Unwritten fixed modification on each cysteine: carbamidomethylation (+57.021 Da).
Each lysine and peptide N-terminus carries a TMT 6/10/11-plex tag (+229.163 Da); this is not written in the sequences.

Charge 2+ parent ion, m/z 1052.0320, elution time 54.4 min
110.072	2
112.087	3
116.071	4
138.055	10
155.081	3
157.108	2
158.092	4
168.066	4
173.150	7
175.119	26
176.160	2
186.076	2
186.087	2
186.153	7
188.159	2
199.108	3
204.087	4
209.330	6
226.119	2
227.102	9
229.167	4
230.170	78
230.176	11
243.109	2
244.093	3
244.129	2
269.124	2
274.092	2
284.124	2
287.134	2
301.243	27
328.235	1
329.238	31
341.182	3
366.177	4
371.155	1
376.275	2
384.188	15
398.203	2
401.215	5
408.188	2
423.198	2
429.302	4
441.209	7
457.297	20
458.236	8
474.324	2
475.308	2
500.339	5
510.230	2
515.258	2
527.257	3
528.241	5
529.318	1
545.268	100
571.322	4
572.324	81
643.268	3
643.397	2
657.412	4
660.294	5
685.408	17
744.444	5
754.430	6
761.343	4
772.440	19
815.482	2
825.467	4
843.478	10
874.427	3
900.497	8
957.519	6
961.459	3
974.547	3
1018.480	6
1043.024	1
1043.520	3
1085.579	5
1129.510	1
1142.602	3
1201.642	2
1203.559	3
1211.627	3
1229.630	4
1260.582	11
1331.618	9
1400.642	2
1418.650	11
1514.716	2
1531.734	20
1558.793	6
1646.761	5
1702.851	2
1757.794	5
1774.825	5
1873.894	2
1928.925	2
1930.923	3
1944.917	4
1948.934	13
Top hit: VQDLSAGGQGSLTDSGPER
Reliability: 0.99
Elemental formula: C83[13C]4H144N25[15N]O34 | Theoretical neutral mass: 2102.0443 Da | Precursor mass error: +2.5 ppm | Share of listed intensity explained: 83% | Backbone bonds with an ion: 17 of 18 | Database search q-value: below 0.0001 | Species: Homo sapiens | Observed mass: 2102.049 Da
Fragment ions:
175.119 y1
401.215 y3
458.236 y4
545.268 y5
660.294 y6
761.343 y7
874.427 y8
961.459 y9
1018.480 y10
1203.559 y12
1260.582 y13
1331.618 y14
1418.650 y15
1531.734 y16
1646.761 y17
1774.825 y18
329.238 b1
457.297 b2
572.324 b3
685.408 b4
772.440 b5
843.478 b6
900.497 b7
957.519 b8
1085.579 b9
1142.602 b10
1229.630 b11
1558.793 b14
1702.851 b16
1928.925 b18
157.108 y1-18
158.092 y1-17
287.134 y2-17
384.188 y3-17
441.209 y4-17
527.257 y5-18
528.241 y5-17
643.268 y6-17
1129.510 y11-17
1400.642 y15-18
1514.716 y16-17
1757.794 y18-17
754.430 b5-18
825.467 b6-18
1211.627 b11-18
301.243 a1
429.302 a2
657.412 a4
744.444 a5
815.482 a6
1201.642 a11
1043.024 prec-18^2+
1043.520 prec-17^2+
155.081 int(GP)
186.087 int(GQ)
199.108 int(PE-28)
227.102 int(PE)
243.109 int(GGQ)
244.093 int(QD)
284.124 int(GPE)
371.155 int(SGPE)
112.087 immonium R-17
230.170 tag ion

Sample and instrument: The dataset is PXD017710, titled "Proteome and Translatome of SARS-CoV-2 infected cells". Taxon: Homo sapiens. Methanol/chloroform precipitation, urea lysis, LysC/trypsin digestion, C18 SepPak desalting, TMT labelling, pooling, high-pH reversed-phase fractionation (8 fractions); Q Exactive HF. enzyme=trypsin. Instrument and fragmentation method: Q Exactive HF, HCD.